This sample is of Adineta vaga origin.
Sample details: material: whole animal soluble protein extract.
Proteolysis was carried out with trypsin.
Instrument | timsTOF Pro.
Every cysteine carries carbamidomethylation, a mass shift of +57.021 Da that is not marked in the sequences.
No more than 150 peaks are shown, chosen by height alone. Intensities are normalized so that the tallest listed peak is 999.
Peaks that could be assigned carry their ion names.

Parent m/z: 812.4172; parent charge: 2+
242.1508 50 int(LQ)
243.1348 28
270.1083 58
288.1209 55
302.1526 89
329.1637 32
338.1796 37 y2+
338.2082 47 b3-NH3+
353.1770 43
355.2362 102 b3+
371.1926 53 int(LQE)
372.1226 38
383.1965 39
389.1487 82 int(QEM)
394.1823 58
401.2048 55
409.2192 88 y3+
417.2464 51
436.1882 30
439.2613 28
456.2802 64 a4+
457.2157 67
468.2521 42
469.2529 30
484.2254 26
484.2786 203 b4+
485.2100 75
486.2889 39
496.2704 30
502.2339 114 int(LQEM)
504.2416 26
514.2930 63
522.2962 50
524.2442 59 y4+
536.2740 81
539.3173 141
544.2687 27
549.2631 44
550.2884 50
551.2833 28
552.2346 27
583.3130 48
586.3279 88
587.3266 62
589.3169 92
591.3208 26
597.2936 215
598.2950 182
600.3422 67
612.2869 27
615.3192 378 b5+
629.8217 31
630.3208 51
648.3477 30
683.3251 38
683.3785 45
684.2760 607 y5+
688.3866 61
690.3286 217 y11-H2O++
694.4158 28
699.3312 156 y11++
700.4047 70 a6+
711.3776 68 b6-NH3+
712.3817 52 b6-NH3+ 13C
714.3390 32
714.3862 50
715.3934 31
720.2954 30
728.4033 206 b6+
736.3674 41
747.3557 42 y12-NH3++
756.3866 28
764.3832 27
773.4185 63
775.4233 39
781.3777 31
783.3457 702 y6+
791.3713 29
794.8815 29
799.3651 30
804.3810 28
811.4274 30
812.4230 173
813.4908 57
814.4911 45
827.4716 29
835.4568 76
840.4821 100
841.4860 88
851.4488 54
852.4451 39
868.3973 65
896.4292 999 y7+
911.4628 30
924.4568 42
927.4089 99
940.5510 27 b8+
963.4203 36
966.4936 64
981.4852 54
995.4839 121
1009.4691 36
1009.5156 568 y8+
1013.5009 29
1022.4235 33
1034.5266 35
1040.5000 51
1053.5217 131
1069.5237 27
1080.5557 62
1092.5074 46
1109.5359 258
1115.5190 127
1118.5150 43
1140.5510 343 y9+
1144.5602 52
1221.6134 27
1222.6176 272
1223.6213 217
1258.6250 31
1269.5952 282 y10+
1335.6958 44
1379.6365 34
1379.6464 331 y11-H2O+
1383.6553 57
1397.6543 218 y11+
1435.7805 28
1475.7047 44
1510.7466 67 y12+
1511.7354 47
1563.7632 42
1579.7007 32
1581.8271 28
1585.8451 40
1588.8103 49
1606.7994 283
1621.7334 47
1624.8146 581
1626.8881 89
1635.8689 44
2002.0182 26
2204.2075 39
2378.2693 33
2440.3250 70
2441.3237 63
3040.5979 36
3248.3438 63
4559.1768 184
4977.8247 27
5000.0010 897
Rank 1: LLQEMILVCDAYR, 99%
Mods: only the fixed ones; Formula: C71H118N18O21S2; Matched intensity: 42%; Backbone bonds with an ion: 11 of 12; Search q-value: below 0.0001; Observed mass: 1622.820 Da
Looks chimeric with: MGLVGLSNTLSFEGAK (2+, m/z 812.43): 302.1526 b3+, 551.2833 y5+, 852.4451 y8+, 966.4936 y9+, 1053.5217 y10+, 1223.6213 y12+, 1435.7805 y14+